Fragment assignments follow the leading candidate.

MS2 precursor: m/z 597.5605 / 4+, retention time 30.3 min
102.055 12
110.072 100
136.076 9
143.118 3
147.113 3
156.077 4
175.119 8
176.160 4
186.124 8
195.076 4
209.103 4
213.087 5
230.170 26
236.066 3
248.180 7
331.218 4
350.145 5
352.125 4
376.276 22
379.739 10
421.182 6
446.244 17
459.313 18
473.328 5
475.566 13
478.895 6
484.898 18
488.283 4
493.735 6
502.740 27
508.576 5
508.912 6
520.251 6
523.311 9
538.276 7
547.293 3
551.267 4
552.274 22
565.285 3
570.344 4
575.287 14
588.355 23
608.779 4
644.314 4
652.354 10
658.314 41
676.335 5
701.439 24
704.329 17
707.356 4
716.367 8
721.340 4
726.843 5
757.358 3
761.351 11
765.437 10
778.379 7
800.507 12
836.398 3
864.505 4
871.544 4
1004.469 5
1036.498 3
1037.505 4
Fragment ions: 376.276: y1, 523.311: y2, 652.354: y3, 765.437: y4, 864.505: y5, 1004.469: b7, 502.740: b7^2, 552.274: b8^2, 658.314: b10^2, 726.843: b11^2, 484.898: b11^3, 508.576: b12^3, 459.313: y2-64, 588.355: y3-64, 701.439: y4-64, 800.507: y5-64, 871.544: y6-64, 493.735: b7-18^2, 209.103: internal-HA, 213.087: internal-PD, 350.145: internal-PDH, 421.182: internal-PDHA, 520.251: internal-PDHAV, 102.055: Imm-E, 110.072: Imm-H, 230.170: whole tag, 508.912: b12^3 M+1
Top hit: TDEEGK[+229.1629]DVPDHAVLEM[+15.9949]K[+229.1629] [almost certain]
Matched intensity: 65% | Bonds covered: 9 of 16 | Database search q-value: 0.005 | Protein: Heterogeneous nuclear ribonucleoprotein U-like protein 1 (HNRNPUL1, Q9BUJ2) | Position in protein: 546-562 | Observed mass: 2386.213 Da

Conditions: The biological material was derived from Homo sapiens. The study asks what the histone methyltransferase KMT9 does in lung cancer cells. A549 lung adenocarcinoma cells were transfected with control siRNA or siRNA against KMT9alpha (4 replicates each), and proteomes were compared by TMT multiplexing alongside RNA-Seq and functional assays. Sample conditions: strain: A549; material: cells; time: 3 days after transfection; medium: DMEM with 10% fetal calf serum; mixed conditions: siControl and siKMT9alpha knock-down, 4 replicates each. Protein digestion was performed with trypsin. Instrument = Q Exactive; fragmentation = HCD.